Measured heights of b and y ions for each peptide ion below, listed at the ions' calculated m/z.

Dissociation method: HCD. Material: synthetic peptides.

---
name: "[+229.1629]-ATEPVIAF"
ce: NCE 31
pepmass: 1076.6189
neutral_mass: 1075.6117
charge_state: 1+
mass_to_charge: [911.540,840.503,727.419,628.350,546.329,531.298,402.255,350.207,301.207,237.123]
rel_int: [32,60,84,28,7,100,21,2,16,1]
annotation: ["b7","b6","b5","b4","y5","b3","b2","y3","b1","y2"]

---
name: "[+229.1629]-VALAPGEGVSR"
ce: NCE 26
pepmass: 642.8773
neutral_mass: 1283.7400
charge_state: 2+
mass_to_charge: [1110.636,1023.604,956.516,924.535,885.479,867.514,772.395,701.358,584.397,513.360,418.241,400.276,329.239,175.119]
rel_int: [17,9,100,8,38,46,44,70,89,51,59,35,74,17]
annotation: ["b10","b9","y10","b8","y9","b7","y8","y7","b4","b3","y4","b2","b1","y1"]

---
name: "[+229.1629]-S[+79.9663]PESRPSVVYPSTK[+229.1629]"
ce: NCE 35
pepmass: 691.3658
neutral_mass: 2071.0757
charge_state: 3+
mass_to_charge: [1206.693,923.540,838.464,824.472,725.417,706.345,681.901,661.408,624.813,623.264,564.355,525.745,477.323,433.702,412.739,397.169,376.276,331.208]
rel_int: [8,7,63,25,41,11,4,100,9,12,24,2,18,13,6,59,37,25]
annotation: ["y9","y6","y13 2+","y5","y11 2+","b10 2+","y10 2+","y4","b9 2+","b3","y3","b7 2+","y2","b5 2+","y5 2+","b1","y1","y4 2+"]

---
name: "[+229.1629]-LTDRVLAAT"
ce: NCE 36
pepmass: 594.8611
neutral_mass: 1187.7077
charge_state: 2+
mass_to_charge: [846.468,630.393,559.329,535.332,499.813,464.295,407.753,358.219,343.254,191.103,120.066]
rel_int: [29,71,71,100,71,43,14,57,43,14,29]
annotation: ["y8","y6","b3","b8 2+","b7 2+","b6 2+","b5 2+","b4 2+","b1","y2","y1"]

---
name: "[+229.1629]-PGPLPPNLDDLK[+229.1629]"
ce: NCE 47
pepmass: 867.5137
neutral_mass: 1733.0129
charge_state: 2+
mass_to_charge: [1140.646,1043.593,946.541,902.530,832.498,719.414,604.387,594.381,570.827,489.360,481.297,384.244,376.276,327.223]
rel_int: [6,7,3,2,4,7,19,28,2,51,14,100,42,5]
annotation: ["y8","y7","y6","b7","y5","y4","y3","b4","y8 2+","y2","b3","b2","y1","b1"]

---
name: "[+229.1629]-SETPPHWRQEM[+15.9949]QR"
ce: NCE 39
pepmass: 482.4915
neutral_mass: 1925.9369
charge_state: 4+
mass_to_charge: [739.373,707.314,690.833,642.307,610.822,593.780,547.292,532.772,525.251,493.251,460.891,450.237,446.245,439.732,432.211,428.540,407.551,396.189,317.202,303.178,175.119]
rel_int: [1,1,8,31,65,16,100,1,13,38,4,2,84,1,2,4,2,2,14,4,12]
annotation: ["b10 2+","y5","y10 2+","y9 2+","b8 2+","y8 2+","b3","b7 2+","y7 2+","b10 3+","y10 3+","b9 3+","b2","b6 2+","y6 2+","y9 3+","b8 3+","y8 3+","b1","y2","y1"]

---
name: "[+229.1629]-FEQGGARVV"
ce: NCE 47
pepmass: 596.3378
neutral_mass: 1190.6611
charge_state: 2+
mass_to_charge: [819.420,815.437,748.383,691.361,686.394,634.340,558.336,506.281,501.314,488.264,444.293,377.239,373.256,217.155,118.086]
rel_int: [38,21,86,33,44,44,24,100,10,27,7,74,13,19,8]
annotation: ["b6","y8","b5","b4","y7","b3","y6","b2","y5","b7 2+","y4","b1","y3","y2","y1"]

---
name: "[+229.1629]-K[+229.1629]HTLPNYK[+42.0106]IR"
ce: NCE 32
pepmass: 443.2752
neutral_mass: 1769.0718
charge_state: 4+
mass_to_charge: [832.468,735.415,656.893,621.372,587.428,575.361,469.813,458.309,438.264,416.737,413.271,362.747,313.544,311.190,294.218,288.203,275.850,242.167,175.119]
rel_int: [24,28,6,31,2,22,98,26,1,36,100,34,2,3,2,20,11,6,11]
annotation: ["y6","y5","b7 2+","y4","b1","b6 2+","b4 2+","y3","b7 3+","y6 2+","b3 2+","b2 2+","b4 3+","y4 2+","b1 2+","y2","b3 3+","b2 3+","y1"]

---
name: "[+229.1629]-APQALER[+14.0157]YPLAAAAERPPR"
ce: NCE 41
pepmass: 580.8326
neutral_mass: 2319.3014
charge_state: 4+
mass_to_charge: [898.499,867.480,839.482,833.978,798.459,796.442,762.940,727.422,725.405,716.071,710.440,691.903,674.041,656.362,654.368,651.369,641.690,635.361,599.004,597.356,586.835,575.325,574.830,526.319,526.304,525.326,505.303,494.616,469.762,434.243,398.725,398.260,383.556,369.224,363.206,327.688,301.207,272.172,263.166,185.116,175.119]
rel_int: [5,4,15,3,4,4,14,24,7,6,21,19,68,15,6,10,4,4,4,71,24,32,100,55,6,7,15,18,11,8,4,5,3,96,4,2,39,5,20,1,22]
annotation: ["b15 2+","y8","b6","b14 2+","b13 2+","y7","b12 2+","b11 2+","y6","b18 3+","b5","b10 2+","y18 3+","y12 2+","y5","b16 3+","y17 3+","b9 2+","y16 3+","b4","b8 2+","y15 3+","y11 2+","b3","y10 2+","y4","b7 2+","y13 3+","y9 2+","y8 2+","y7 2+","b2","y11 3+","y3","y6 2+","y5 2+","b1","y2","y4 2+","y3 2+","y1"]

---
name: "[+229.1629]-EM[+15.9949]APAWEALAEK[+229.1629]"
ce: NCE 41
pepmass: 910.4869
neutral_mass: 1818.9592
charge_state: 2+
mass_to_charge: [1314.725,1243.688,1146.636,1131.534,1075.599,1060.497,931.455,889.519,760.477,745.375,689.440,674.338,577.285,576.355,506.248,505.318,376.276,359.213]
rel_int: [4,19,5,3,12,4,4,20,38,11,28,3,11,57,33,42,77,100]
annotation: ["y10","y9","y8","b8","y7","b7","b6","y6","y5","b5","y4","b4","b3","y3","b2","y2","y1","b1"]

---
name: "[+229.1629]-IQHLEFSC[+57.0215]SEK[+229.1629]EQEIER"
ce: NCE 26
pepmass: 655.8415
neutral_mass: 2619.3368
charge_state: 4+
mass_to_charge: [1006.993,950.451,885.930,812.396,768.880,688.865,649.673,608.372,499.287,471.313,425.753,361.232,304.690]
rel_int: [14,100,100,57,29,14,29,57,29,14,71,43,57]
annotation: ["y14 2+","y13 2+","y12 2+","y11 2+","y10 2+","y9 2+","b12 3+","b3","b6 2+","b2","b5 2+","b4 2+","b3 2+"]

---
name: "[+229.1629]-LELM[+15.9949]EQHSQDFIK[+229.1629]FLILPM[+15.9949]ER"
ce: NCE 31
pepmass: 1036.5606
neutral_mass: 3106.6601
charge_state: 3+
mass_to_charge: [1456.694,1280.716,1224.174,1167.632,1111.090,1060.082,1037.556,1034.570,991.553,826.494,774.418,661.334,585.381,548.250,472.297,343.254,175.119]
rel_int: [20,40,60,40,20,20,60,20,20,100,20,20,20,40,20,40,40]
annotation: ["b10","b17 2+","b16 2+","b15 2+","b14 2+","y15 2+","b13 2+","y8","y14 2+","y11 2+","y6","y5","b3","y4","b2","b1","y1"]